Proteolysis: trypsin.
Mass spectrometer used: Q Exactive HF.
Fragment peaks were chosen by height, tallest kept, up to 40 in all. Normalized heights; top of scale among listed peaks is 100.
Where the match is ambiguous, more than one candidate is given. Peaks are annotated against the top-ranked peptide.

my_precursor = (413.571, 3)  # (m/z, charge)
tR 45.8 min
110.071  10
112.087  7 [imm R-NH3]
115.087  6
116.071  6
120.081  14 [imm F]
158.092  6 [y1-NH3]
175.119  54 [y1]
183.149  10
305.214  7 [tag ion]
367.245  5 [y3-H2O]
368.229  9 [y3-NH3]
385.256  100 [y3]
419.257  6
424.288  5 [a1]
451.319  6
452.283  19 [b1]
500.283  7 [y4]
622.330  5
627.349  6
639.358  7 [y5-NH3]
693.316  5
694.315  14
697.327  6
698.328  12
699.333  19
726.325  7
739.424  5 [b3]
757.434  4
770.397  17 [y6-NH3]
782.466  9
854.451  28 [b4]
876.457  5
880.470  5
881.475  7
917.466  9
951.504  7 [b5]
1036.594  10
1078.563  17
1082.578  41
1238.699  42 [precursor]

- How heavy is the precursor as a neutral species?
  1237.691 Da, i.e. (m/z − 1.00728) × 3.

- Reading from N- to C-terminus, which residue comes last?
  Arginine, symbol R.

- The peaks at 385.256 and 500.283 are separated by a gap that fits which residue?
  Observed difference: 115.027. Matching residue: aspartate (D). Residue mass: 115.027.

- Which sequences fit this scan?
  (tmtpro)-FMRDPIR
Est. probability: 0.99

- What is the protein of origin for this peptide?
  Eukaryotic initiation factor 4A-II (Eif4a2, Q5RKI1), residues 228 to 234 (not unique: other genes encoding it, 2).

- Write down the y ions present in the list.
  y1, y3 and y4.

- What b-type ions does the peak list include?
  b1, b3, b4 and b5.